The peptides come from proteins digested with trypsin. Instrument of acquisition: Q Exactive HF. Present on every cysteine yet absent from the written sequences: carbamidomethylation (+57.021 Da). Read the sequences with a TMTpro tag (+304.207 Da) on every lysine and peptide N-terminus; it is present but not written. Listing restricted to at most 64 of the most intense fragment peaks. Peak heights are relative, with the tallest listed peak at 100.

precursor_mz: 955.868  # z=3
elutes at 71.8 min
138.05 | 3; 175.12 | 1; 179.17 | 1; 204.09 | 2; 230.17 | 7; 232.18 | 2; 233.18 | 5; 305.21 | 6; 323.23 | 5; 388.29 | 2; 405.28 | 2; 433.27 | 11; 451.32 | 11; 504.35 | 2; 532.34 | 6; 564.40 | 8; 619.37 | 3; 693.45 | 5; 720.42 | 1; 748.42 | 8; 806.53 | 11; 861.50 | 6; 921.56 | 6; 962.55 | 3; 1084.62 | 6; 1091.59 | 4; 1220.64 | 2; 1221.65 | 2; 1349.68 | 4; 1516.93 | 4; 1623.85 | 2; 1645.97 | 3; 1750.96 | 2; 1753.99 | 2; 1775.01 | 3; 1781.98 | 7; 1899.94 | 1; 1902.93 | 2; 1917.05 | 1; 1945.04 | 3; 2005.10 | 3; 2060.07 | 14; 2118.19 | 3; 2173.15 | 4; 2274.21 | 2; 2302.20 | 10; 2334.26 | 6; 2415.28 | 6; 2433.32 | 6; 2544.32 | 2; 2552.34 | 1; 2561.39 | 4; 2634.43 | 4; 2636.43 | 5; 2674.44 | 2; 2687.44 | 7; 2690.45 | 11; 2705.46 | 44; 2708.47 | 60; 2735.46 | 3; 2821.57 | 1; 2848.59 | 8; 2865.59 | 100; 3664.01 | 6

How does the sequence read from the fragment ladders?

The precursor is at m/z 955.868, its charge is 3+, and its neutral mass is 2864.582 Da.

y fragments, read from the C-terminus, starting with one water and one proton (19.018):
y1 451.32: +432.30 = K(+304.21)
y2 564.40: +113.08 = L/I
y3 693.45: +129.05 = E
y4 806.53: +113.08 = L/I
y5 921.56: +115.03 = D
y6 1084.62: +163.06 = Y
y7 1516.93: +432.31 = K(+304.21)
y8 1645.97: +129.04 = E
y9 1775.01: +129.04 = E
y11 2005.10: +230.09 = a gap that fits E + T, or M + V (order open)
y12 2118.19: +113.09 = L/I
y14 2334.26: +216.07 = a gap that fits D + T, or E + S (order open)
y15 2433.32: +99.06 = V
What remains between the final y ion and the whole peptide (MH+)? 432.27 = Q with the terminal +304.21

Here is the b series, read from the N-terminus and starting from a proton (1.007):
b1 433.27: +432.26 = Q with the terminal +304.21
b2 532.34: +99.07 = V
b3 619.37: +87.03 = S
b4 748.42: +129.05 = E
b5 861.50: +113.08 = L/I
b6 962.55: +101.05 = T
b7 1091.59: +129.04 = E
b8 1220.64: +129.05 = E
b9 1349.68: +129.04 = E
b10 1781.98: +432.30 = K(+304.21)
b11 1945.04: +163.06 = Y
b12 2060.07: +115.03 = D
b13 2173.15: +113.08 = L/I
b14 2302.20: +129.05 = E
b15 2415.28: +113.08 = L/I
Remainder from the last b ion to MH+ minus water: 432.30 = K(+304.21)

The matched sequence, QVSELTEEEKYDLELK, has a theoretical mass of 2864.584 Da. The mass differences alone cannot distinguish L from I.

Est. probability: 99%
Identified fragments: intact tag 305.21 | a1 405.28 | b1 433.27 | y1 451.32 | a2 504.35 | b2 532.34 | y2 564.40 | b3 619.37 | y3 693.45 | a4 720.42 | b4 748.42 | y4 806.53 | b5 861.50 | y5 921.56 | b6 962.55 | y6 1084.62 | b7 1091.59 | b8 1220.64 | b9 1349.68 | y7 1516.93 | y8 1645.97 | a10 1753.99 | y9 1775.01 | b10 1781.98 | a11 1917.05 | b11 1945.04 | y11 2005.10 | b12 2060.07 | y12 2118.19 | b13 2173.15 | a14 2274.21 | b14 2302.20 | y14 2334.26 | b15 2415.28 | y15 2433.32 | p 2865.59